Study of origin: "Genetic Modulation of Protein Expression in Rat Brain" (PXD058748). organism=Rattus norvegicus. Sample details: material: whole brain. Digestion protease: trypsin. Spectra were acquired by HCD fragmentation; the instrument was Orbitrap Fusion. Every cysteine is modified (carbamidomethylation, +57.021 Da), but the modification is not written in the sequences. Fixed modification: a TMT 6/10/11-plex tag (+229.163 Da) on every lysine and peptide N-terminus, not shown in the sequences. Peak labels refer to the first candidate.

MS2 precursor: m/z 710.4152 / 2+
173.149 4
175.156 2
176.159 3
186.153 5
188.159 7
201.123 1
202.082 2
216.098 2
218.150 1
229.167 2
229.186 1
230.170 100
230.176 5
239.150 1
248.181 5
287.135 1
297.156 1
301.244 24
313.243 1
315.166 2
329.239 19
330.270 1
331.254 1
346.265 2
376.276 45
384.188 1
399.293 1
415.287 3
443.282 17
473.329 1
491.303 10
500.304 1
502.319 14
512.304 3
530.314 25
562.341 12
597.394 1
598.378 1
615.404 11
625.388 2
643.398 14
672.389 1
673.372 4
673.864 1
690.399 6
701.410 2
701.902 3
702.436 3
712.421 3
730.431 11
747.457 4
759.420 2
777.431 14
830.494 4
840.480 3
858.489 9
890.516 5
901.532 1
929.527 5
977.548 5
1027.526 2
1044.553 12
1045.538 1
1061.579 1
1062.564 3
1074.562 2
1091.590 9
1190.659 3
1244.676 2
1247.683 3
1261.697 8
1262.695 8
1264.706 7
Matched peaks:
m/z 376.28: y1
m/z 491.30: y2
m/z 562.34: y3
m/z 690.40: y4
m/z 777.43: y5
m/z 890.52: y6
m/z 977.55: y7
m/z 1091.59: y8
m/z 329.24: b1
m/z 443.28: b2
m/z 530.31: b3
m/z 643.40: b4
m/z 730.43: b5
m/z 858.49: b6
m/z 929.53: b7
m/z 1044.55: b8
m/z 672.39: y4-H2O
m/z 673.37: y4-NH3
m/z 759.42: y5-H2O
m/z 1074.56: y8-NH3
m/z 512.30: b3-H2O
m/z 625.39: b4-H2O
m/z 712.42: b5-H2O
m/z 840.48: b6-H2O
m/z 1027.53: b8-NH3
m/z 301.24: a1
m/z 415.29: a2
m/z 502.32: a3
m/z 615.40: a4
m/z 702.44: a5
m/z 830.49: a6
m/z 901.53: a7
m/z 701.41: p-H2O 2+
m/z 701.90: p-NH3 2+
m/z 201.12: internal SL
m/z 202.08: internal NS
m/z 216.10: internal SQ
m/z 287.14: internal SQA
m/z 297.16: internal NSL-H2O
m/z 315.17: internal NSL
m/z 230.17: whole tag
Likeliest peptide: VNSLSQADK [99%]
Calculated monoisotopic mass: 1418.8135 Da; Explained intensity: 82%; Cleavages seen: 8 of 8; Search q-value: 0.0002